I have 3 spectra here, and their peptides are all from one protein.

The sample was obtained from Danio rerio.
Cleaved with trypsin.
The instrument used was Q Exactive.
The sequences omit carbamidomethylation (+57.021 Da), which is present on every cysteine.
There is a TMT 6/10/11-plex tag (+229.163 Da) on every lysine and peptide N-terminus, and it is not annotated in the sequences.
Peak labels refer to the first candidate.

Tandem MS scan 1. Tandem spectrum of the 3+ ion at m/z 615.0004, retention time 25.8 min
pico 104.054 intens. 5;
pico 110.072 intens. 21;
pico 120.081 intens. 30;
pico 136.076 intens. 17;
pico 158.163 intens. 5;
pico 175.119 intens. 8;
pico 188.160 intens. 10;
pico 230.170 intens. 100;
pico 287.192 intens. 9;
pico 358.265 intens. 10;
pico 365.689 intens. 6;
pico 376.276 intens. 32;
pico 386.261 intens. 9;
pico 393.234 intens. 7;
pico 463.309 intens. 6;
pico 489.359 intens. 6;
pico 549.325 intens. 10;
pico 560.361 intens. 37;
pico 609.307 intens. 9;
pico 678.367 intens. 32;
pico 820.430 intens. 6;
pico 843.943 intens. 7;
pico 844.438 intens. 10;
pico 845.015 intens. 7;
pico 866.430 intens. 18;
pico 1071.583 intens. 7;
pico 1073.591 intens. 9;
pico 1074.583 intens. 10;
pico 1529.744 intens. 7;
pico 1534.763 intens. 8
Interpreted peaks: tag ion = 230.170, y3 = 560.361, b4 = 678.367, y1 = 376.276, Imm-F = 120.081, b6 = 866.430, Imm-Y = 136.076, a2 = 358.265, b3 = 549.325, b1 = 287.192, b2 = 386.261, y2 = 463.309, Imm-M = 104.054
Candidate: GVYEMGFNRPSK (99%)

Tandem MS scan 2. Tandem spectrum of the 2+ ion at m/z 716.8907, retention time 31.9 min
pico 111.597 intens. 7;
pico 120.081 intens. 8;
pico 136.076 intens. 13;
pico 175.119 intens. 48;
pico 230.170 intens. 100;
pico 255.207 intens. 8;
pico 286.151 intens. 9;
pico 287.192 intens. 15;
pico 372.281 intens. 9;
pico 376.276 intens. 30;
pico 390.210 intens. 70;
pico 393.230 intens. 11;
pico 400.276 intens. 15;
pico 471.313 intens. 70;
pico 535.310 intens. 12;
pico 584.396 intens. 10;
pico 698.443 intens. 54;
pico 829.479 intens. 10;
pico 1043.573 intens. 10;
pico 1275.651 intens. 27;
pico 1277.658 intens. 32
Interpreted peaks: tag ion = 230.170, y3 = 390.210, b3 = 471.313, b5 = 698.443, y1 = 175.119, b1 = 287.192, b2 = 400.276, b6 = 829.479, b4 = 584.396, b8 = 1043.573, a2 = 372.281, y2-NH3 = 286.151
Candidate: GLAINMVDSQR (99%)

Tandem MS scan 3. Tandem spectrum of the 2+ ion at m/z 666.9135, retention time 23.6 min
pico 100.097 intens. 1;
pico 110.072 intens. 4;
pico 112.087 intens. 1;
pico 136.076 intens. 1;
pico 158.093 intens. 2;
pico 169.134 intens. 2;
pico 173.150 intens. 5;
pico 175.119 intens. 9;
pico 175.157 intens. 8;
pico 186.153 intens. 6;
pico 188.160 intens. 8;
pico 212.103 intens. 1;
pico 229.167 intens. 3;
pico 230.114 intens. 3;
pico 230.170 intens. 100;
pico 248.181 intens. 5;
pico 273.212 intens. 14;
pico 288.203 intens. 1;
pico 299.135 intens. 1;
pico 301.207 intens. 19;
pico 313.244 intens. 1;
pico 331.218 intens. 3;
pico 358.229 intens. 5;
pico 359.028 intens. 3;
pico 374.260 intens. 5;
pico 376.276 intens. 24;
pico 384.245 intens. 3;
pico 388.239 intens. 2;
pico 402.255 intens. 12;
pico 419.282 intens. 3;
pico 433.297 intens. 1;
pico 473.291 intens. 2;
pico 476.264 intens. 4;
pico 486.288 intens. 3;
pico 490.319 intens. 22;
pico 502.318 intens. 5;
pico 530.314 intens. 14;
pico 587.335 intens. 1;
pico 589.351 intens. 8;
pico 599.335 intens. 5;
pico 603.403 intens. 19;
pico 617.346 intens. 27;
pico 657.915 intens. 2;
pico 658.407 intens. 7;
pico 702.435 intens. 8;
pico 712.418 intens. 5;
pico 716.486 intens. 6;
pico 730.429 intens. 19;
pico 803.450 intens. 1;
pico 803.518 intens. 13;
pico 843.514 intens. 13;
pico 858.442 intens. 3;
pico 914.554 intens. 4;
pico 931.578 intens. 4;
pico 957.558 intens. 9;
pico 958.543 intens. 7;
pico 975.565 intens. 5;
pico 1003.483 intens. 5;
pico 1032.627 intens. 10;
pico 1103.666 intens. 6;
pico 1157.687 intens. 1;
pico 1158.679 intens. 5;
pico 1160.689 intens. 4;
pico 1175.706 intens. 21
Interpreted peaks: tag ion = 230.170, b4 = 617.346, y1 = 376.276, y2 = 490.319, b5 = 730.429, b1 = 301.207, y3 = 603.403, b3 = 530.314, a1 = 273.212, b6 = 843.514, y5 = 803.518, b2 = 402.255, y7 = 1032.627, b7 = 957.558, a5 = 702.435, a4 = 589.351, p-NH3++ = 658.407, y4 = 716.486, a2 = 374.260, b4-H2O = 599.335, b5-H2O = 712.418, a3 = 502.318, y6 = 931.578, y6-NH3 = 914.554, b2-H2O = 384.245, internal-TQ = 230.114, y2-NH3 = 473.291, p-H2O++ = 657.915, internal-TQ-H2O = 212.103
Candidate: ATQSLLNK (99%)

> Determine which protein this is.
RNA helicase (ddx19a, B3DFU8).

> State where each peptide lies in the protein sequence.
ATQSLLNK (49-56), GVYEMGFNRPSK (98-109), GLAINMVDSQR (429-439).

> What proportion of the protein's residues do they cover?
Coverage = 31/471 residues = 7%.